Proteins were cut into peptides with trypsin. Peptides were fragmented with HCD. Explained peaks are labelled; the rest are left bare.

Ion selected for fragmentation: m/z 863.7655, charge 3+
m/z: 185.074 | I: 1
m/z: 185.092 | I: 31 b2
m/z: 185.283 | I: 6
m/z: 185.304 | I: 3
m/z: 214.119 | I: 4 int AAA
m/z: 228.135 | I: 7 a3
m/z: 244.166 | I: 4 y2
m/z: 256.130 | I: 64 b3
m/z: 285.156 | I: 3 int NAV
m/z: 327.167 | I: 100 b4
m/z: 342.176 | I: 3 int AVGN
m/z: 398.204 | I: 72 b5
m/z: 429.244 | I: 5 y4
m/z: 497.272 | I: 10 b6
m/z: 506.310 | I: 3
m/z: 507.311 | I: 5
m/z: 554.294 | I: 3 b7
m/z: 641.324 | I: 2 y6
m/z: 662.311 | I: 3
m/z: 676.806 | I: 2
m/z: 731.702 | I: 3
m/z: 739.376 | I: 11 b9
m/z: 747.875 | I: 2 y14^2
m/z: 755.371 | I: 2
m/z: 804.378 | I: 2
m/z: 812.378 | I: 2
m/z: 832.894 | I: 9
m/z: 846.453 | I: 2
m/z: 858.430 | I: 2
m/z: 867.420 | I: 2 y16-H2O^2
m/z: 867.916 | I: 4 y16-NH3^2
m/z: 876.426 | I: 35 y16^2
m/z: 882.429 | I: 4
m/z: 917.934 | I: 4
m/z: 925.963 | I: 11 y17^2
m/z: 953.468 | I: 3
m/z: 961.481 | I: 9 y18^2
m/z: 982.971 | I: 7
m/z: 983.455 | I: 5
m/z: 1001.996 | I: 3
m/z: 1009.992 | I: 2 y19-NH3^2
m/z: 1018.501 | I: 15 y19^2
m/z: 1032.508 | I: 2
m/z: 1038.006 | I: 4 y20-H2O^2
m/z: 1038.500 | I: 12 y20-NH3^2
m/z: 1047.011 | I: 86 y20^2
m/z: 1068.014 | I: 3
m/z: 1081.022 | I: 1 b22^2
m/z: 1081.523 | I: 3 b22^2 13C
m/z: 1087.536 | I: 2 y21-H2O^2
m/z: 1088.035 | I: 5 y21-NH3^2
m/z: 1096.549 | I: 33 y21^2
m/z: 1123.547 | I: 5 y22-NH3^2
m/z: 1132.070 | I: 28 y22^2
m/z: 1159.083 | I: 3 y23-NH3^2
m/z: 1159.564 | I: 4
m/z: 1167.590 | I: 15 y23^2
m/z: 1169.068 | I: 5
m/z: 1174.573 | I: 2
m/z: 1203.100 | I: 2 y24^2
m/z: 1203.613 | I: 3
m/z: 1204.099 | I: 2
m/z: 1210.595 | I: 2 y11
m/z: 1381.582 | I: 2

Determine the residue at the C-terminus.
Lysine (K).

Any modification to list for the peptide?
Yes. Modification entry: acetylation on the N-terminus, carbamidomethylation on C12 and carbamidomethylation on C17.

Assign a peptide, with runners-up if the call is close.
[+42.0106]-AAAAAVGNAVPC[+57.0215]GARPC[+57.0215]GVRPDGQPK
Confidence: 99%

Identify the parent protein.
Endoplasmic reticulum transmembrane helix translocase (ATP13A1, Q9HD20), residues 2 to 27.

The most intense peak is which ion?
The ion b4 gives the peak at m/z 327.167; it corresponds to the first 4 residues (AAAA), charge 1+.

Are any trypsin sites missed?
Missed sites: 0.